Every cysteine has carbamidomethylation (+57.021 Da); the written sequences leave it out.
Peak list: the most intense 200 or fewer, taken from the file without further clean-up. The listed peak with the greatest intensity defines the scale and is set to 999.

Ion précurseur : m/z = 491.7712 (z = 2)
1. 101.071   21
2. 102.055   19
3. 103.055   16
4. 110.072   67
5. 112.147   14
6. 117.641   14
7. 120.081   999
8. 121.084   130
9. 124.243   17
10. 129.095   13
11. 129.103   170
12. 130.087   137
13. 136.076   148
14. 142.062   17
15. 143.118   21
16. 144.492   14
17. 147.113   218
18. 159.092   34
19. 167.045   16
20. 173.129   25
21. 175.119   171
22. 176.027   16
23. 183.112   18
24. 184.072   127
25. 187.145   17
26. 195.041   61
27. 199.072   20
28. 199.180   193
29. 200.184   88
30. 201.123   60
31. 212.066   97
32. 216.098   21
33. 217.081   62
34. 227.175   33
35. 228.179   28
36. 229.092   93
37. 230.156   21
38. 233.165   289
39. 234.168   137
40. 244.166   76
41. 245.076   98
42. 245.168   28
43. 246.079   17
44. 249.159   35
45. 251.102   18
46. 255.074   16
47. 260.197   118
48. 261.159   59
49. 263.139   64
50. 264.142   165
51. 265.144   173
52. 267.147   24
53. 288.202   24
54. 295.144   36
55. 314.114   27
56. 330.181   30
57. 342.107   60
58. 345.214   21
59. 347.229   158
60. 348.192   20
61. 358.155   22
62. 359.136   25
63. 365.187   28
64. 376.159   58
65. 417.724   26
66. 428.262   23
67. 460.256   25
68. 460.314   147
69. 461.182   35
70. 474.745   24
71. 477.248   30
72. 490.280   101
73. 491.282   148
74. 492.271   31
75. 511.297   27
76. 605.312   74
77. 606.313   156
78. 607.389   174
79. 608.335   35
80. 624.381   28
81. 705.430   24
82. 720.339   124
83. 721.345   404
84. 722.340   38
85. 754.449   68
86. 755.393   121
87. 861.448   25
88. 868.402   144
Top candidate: NNFFLSLK
Estimated probability: 99%
Mass error: -0.5 ppm
Matched intensity: 35%
Bonds covered: 6 of 7
From protein: Alpha-N-acetylneuraminate alpha-2,8-sialyltransferase ST8SIA3 (ST8SIA3, O43173)
Location: 229-236
Species: Homo sapiens
Ion assignments: 120.081 [imm. F] | 147.113 [y1+] | 129.103 [y1-H2O+] | 347.229 [y3+] | 460.314 [y4+] | 130.087 [y1-NH3+] | 121.084 [imm. F isotope] | 260.197 [y2+] | 212.066 [b2-NH3+] | 229.092 [b2+] | 754.449 [y6+] | 376.159 [b3+] | 330.181 [internal-FLS-H2O] | 359.136 [b3-NH3+] | 358.155 [b3-H2O+] | 348.192 [internal-FLS]

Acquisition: Biological source: Homo sapiens. Sample conditions: material: tumor tissue; clinical group: adamantinomatous craniopharyngioma. Proteins were cut into peptides with trypsin. Recorded with HCD fragmentation (instrument: Q Exactive Plus).